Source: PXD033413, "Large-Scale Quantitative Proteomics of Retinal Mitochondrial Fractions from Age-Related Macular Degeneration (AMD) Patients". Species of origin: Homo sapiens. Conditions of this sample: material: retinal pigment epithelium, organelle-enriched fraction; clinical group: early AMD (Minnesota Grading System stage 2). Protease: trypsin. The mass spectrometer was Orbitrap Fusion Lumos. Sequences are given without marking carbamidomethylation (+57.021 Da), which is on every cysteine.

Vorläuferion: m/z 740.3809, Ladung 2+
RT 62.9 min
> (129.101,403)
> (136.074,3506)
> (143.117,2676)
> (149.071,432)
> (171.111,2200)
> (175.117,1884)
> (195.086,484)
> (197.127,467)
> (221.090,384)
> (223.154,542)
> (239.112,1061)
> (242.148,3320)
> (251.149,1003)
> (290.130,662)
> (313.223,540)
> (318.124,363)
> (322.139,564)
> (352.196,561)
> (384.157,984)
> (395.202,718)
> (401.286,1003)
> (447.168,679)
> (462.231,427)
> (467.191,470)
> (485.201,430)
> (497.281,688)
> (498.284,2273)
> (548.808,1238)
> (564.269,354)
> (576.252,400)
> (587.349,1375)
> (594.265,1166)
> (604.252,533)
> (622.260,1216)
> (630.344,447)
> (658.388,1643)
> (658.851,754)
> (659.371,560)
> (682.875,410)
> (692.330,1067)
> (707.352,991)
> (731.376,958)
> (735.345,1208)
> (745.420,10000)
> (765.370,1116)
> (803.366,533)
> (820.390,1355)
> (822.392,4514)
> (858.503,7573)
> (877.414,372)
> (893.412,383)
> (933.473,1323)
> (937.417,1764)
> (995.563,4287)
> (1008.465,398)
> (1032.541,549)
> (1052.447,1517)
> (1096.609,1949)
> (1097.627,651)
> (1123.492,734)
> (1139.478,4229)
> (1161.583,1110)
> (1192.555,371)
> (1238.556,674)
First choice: YGYTHLSAGELLR
How sure: 0.99
Mods: none
Monoisotopic mass: 1478.7518 Da
Precursor error: -3.1 ppm
Backbone bonds with an ion: 11 of 12
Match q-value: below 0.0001
Protein: UMP-CMP kinase (CMPK1, P30085)
Location: 27-39
Protein's organism: Homo sapiens
Precursor neutral mass: 1478.747 Da
Stretches of unproven order: G9-E10
Peak labels: 175.117: y1+, 401.286: y3+, 587.349: y5+, 658.388: y6+, 745.420: y7+, 858.503: y8+, 995.563: y9+, 498.284: y9++, 1096.609: y10+, 548.808: y10++, 630.344: y11++, 658.851: y12++, 221.090: b2+, 384.157: b3+, 485.201: b4+, 622.260: b5+, 735.345: b6+, 893.412: b8+, 1192.555: b11+, 467.191: b4-H2O+, 604.252: b5-H2O+, 594.265: a5+, 707.352: a6+, 731.376: prec-H2O++, 223.154: HL-CO internal, 239.112: TH internal, 251.149: HL internal, 322.139: GYT internal, 352.196: THL internal, 136.074: immonium Y
Likely co-fragmented peptide: WMEVIQGASSSAGR/2 at m/z 739.85, with 318.124: b2+, 447.168: b3+, 564.269: y6+, 692.330: y8+, 820.390: y9+, 933.473: y10+, 1032.541: y11+, 1161.583: y12+